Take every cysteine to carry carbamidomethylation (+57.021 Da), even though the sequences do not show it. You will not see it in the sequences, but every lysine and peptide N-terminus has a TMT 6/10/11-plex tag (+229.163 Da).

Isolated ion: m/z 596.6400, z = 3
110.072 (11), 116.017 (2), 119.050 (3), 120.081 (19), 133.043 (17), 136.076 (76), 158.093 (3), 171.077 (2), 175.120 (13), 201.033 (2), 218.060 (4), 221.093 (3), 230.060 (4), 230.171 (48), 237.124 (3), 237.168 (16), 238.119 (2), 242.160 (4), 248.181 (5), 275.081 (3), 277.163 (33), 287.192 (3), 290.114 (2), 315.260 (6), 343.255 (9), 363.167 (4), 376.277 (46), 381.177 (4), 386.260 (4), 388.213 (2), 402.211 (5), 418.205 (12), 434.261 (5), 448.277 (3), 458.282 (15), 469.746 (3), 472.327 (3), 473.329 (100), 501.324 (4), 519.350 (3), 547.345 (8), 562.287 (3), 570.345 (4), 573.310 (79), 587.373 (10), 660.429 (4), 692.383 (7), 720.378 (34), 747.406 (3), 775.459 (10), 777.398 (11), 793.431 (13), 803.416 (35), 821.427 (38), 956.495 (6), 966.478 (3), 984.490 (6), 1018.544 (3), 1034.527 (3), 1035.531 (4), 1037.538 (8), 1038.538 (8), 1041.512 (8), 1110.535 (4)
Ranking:
* IDN[Deamidated]FTYGCNPK [99%]
Chemical formula: C74[13C]8H124N16[15N]2O24S | Calculated mass: 1786.8966 Da | Explained intensity: 74% | From protein: Receptor-type tyrosine-protein phosphatase beta (Ptprb, B2RU80) | Protein's organism: Mus musculus | Observed mass: 1786.898 Da | Residues the ladder does not order: none
Peaks accounted for:
m/z 120.08: F immonium
m/z 133.04: C(cam) immonium
m/z 136.08: Y immonium
m/z 218.06: int. GC
m/z 221.09: int. YG
m/z 230.17: intact tag
m/z 237.17: y2²⁺
m/z 275.08: int. CN
m/z 315.26: a1
m/z 343.26: b1
m/z 376.28: y1
m/z 458.28: b2
m/z 473.33: y2
m/z 570.35: y3-NH3
m/z 573.31: b3
m/z 587.37: y3
m/z 692.38: a4
m/z 720.38: b4
m/z 747.41: y4
m/z 793.43: a5
m/z 803.42: b5-H2O
m/z 821.43: b5
m/z 956.50: a6
m/z 966.48: b6-H2O
m/z 984.49: b6
m/z 1041.51: b7

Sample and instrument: Source organism: Mus musculus. Experimental condition: strain: C57BL/6J; material: pancreatic islets.